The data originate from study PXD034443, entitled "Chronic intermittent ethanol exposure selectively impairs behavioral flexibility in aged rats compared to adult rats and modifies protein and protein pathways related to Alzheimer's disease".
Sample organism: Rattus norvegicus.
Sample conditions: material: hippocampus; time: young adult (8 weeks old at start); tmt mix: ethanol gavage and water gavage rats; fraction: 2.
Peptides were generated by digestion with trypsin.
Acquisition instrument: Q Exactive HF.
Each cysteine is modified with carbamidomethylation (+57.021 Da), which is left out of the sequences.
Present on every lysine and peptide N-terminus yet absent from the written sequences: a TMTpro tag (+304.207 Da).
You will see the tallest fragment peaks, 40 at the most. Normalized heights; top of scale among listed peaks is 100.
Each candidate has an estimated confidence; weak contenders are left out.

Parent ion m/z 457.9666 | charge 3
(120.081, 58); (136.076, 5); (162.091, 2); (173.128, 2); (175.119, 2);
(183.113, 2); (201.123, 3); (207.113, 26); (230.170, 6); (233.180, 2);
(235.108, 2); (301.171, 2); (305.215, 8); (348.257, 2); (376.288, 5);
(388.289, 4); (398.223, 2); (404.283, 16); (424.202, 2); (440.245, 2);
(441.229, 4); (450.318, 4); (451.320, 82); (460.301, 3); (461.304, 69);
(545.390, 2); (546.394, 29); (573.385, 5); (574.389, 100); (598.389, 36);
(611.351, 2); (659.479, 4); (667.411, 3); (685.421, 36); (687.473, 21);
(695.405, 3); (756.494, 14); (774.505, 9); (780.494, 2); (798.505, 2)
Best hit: VGLLSFK - confident, 99%
Molecular formula: C53[13C]14H112N10[15N]4O15
Theoretical neutral mass: 1370.8783 Da
Precursor error: -0.2 ppm
Cleavages seen: 6 of 6
Protein match: WD repeat-containing protein 44 (Wdr44, Q9R037)
Location: 21-27
Species: Rattus norvegicus
Order not fixed by the main ion series: none
Identified fragments:
(120.081, 58) [F immonium]; (136.076, 5) [unknown]; (162.091, 2) [unknown]; (173.128, 2) [int. LS-CO]; (175.119, 2) [unknown];
(183.113, 2) [int. LS-H2O]; (201.123, 3) [int. LS]; (207.113, 26) [int. SF-CO]; (230.170, 6) [unknown]; (233.180, 2) [unknown];
(235.108, 2) [int. SF]; (301.171, 2) [unknown]; (305.215, 8) [intact tag]; (348.257, 2) [unknown]; (376.288, 5) [a1+];
(388.289, 4) [unknown]; (398.223, 2) [unknown]; (404.283, 16) [b1+]; (424.202, 2) [unknown]; (440.245, 2) [unknown];
(441.229, 4) [unknown]; (450.318, 4) [unknown]; (451.320, 82) [y1+]; (460.301, 3) [unknown]; (461.304, 69) [b2+];
(545.390, 2) [unknown]; (546.394, 29) [a3+]; (573.385, 5) [unknown]; (574.389, 100) [b3+]; (598.389, 36) [y2+];
(611.351, 2) [unknown]; (659.479, 4) [a4+]; (667.411, 3) [y3-H2O+]; (685.421, 36) [y3+]; (687.473, 21) [b4+];
(695.405, 3) [unknown]; (756.494, 14) [b5-H2O+]; (774.505, 9) [b5+]; (780.494, 2) [y4-H2O+]; (798.505, 2) [y4+]